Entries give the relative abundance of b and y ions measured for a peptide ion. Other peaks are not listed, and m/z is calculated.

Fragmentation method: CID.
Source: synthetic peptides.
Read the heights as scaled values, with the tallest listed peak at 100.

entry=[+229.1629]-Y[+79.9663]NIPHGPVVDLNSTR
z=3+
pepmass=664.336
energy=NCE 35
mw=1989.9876
mz           Height       assignment
701.342      100          b10++
700.327      99           b3+
1057.564     77           y10+
467.723      71           b5++
646.341      63           y12++
1000.542     60           y9+
496.234      59           b6++
590.326      53           y5+
594.294      37           b8++
587.243      32           b2+
804.421      32           y7+
705.353      31           y6+
643.828      30           b9++
934.439      27           b5+
797.380      17           b4+
597.815      15           y11++
702.883      15           y13++
473.200      14           b1+
529.285      12           y10++
903.489      11           y8+
814.905      10           b12++
908.945      10           b14++
477.242      8            y4+
500.775      8            y9++
544.760      6            b7++
757.884      6            b11++
991.460      6            b6+
363.199      5            y3+
1194.623     5            y11+
353.180      3            y6++
452.248      3            y8++
759.905      3            y14++
858.421      3            b13++
1291.675     3            y12+
276.167      2            y2+
402.714      2            y7++
END

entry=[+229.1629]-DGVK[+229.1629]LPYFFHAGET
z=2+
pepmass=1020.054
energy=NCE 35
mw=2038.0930
mz           Height       assignment
960.525      100          b13++
867.493      67           b11++
831.974      61           b10++
971.426      46           y8+
763.445      32           b9++
896.003      30           b12++
847.959      23           y13++
858.545      23           b4+
1068.479     23           y9+
1525.882     21           b9+
689.910      16           b8++
1378.813     14           b8+
514.226      11           y5+
1231.745     11           b7+
345.197      10           b1+
1181.563     9            y10+
1694.910     9            y13+
808.362      8            y7+
661.294      6            y6+
616.376      4            b7++
1538.820     4            y11+
486.217      3            y8++
501.287      2            b3+
769.914      2            y11++
402.219      1            b2+
819.448      1            y12++
END

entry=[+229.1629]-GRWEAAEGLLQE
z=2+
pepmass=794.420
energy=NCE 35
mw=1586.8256
mz           Height       assignment
720.893      100          b11++
600.322      39           b9++
656.864      25           b10++
515.269      17           b7++
1312.721     15           b10+
1029.531     13           b7+
1199.637     12           b9+
758.415      9            b4+
543.780      7            b8++
900.489      6            b6+
759.388      5            y7+
1086.553     5            b8+
829.452      4            b5+
830.425      3            y8+
276.119      2            y2+
389.203      2            y3+
443.293      2            b2+
450.748      2            b6++
629.372      2            b3+
559.309      1            y5+
688.351      1            y6+
END

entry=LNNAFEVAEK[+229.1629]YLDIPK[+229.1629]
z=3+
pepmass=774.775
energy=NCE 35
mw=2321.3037
mz           Height       assignment
473.328      100          y2+
925.498      81           b14++
868.956      57           b13++
701.440      44           y4+
754.901      36           b11++
811.443      31           b12++
814.524      30           y5+
673.369      24           b10++
882.021      24           y11++
586.413      21           y3+
977.587      19           y6+
732.447      16           y8++
817.500      14           y10++
955.556      14           y12++
376.276      13           y1+
667.926      7            y7++
689.325      6            b6+
859.431      6            b8+
1048.096     6            y14++
560.283      4            b5+
788.394      4            b7+
974.025      4            b15++
988.473      4            b9+
991.074      4            y13++
413.214      3            b4+
767.966      3            y9++
END

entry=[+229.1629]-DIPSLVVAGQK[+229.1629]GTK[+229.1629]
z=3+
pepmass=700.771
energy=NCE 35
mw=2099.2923
mz           Height       assignment
822.016      100          y12++
345.197      39           b1+
458.281      25           b2+
878.558      21           y13++
534.345      15           y3+
783.985      15           b11++
538.845      13           y6++
755.450      13           b5+
854.518      13           b6+
623.898      12           y8++
1076.683     11           y6+
574.364      10           y7++
1147.720     9            y7+
673.432      8            y9++
953.587      8            b7+
376.276      7            y1+
812.495      7            b12++
863.019      7            b13++
891.603      6            y4+
1024.624     6            b8+
1246.788     6            y8+
642.366      5            b4+
773.490      5            y11++
446.305      4            y4++
510.334      4            y5++
729.974      4            y10++
477.323      3            y2+
1081.646     2            b9+
1019.661     1            y5+
1209.704     1            b10+
1345.857     1            y9+
END

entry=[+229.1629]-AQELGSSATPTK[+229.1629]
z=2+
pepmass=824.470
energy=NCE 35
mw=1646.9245
mz           Height       assignment
1074.563     100          b9+
460.766      96           y7++
815.446      96           b6+
574.376      88           y3+
376.276      46           y1+
746.461      42           y5+
558.308      37           b3+
977.547      31           y8+
671.393      27           b4+
674.370      23           y11++
920.525      23           y7+
1090.631     19           y9+
675.424      17           y4+
728.414      17           b5+
973.515      15           b8+
1272.663     15           b11+
429.266      12           b2+
833.493      12           y6+
902.478      12           b7+
1171.616     10           b10+
1347.732     10           y11+
301.207      8            b1+
477.323      8            y2+
1219.673     8            y10+
489.277      2            y8++
END

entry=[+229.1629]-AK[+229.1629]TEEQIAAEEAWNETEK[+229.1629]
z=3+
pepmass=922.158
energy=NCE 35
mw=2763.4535
mz           Height       assignment
865.472      100          b12++
765.432      44           b10++
829.954      38           b11++
849.452      33           y5+
1035.531     30           y6+
1080.055     28           b15++
665.393      23           b8++
1015.533     22           b14++
958.512      20           b13++
700.911      19           b9++
629.874      18           b7++
606.366      17           y3+
1106.568     17           y7+
573.332      15           b6++
735.409      14           y4+
1195.100     13           b17++
1130.578     9            b16++
376.276      8            y1+
1235.611     8            y8+
505.318      7            y2+
509.303      7            b5++
1258.741     5            b7+
1364.653     5            y9+
444.781      4            b4++
1017.598     4            b5+
1329.778     4            b8+
1435.690     4            y10+
1506.727     4            y11+
1145.657     3            b6+
1400.815     3            b9+
718.349      2            y10++
888.555      2            b4+
1529.858     2            b10+
518.269      1            y6++
658.465      1            b2+
1658.900     1            b11+
1729.937     1            b12+
END